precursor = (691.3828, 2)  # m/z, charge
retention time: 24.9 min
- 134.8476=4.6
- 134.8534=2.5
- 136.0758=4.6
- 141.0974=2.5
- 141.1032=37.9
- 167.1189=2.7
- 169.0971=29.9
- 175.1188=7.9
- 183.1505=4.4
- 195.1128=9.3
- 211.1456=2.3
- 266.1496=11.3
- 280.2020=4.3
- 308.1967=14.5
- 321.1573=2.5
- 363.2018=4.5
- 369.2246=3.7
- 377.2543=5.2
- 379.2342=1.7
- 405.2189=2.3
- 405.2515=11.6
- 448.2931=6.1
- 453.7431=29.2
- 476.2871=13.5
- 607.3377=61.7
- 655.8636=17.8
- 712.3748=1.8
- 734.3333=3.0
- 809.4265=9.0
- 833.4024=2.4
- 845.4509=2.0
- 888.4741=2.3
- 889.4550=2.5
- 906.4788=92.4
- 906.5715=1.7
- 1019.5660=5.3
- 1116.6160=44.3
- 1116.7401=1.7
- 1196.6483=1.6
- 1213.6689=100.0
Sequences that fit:
#1 APPPIPPGSQAPPR, high, 99%
Elemental formula: C63H100N18O17
Precursor mass error: -0.2 ppm
Cleavages seen: 9 of 13
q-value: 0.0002
Protein: Disks large-associated protein 3 (Dlgap3, Q6PFD5)
Location: 538-551
Species: Mus musculus
Observed mass: 1380.751 Da
Stretches of unproven order: G8-A11
Peaks accounted for:
175.1188  y1 +R
369.2246  y3 +PP
712.3748  y7
809.4265  y8 +P
405.2189  y8++
906.4788  y9 +P
453.7431  y9++
1019.5660  y10 +I
1116.6160  y11 +P
1213.6689  y12 +P
607.3377  y12++
655.8636  y13++ +P
169.0971  b2 +AP
266.1496  b3 +P
363.2018  b4 +P
476.2871  b5 +I
888.4741  y9-H2O
889.4550  y9-NH3
1196.6483  y12-NH3
141.1032  a2
448.2931  a5
167.1189  PP-CO internal
183.1505  PI-CO internal
195.1128  PP internal
211.1456  PI internal
308.1967  PPI internal
405.2515  PPPI internal

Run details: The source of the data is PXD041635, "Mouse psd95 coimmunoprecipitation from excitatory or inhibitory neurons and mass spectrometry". Species of origin: Mus musculus. The sample: genotype: PSD95-GFP knock-in, Cre in CaMKII excitatory neurons; neuron type: excitatory; extract: GFP nanobody pull-down of PSD95 complexes. Digestion of the proteins employed trypsin. MS/MS on LTQ, fragmentation by HCD.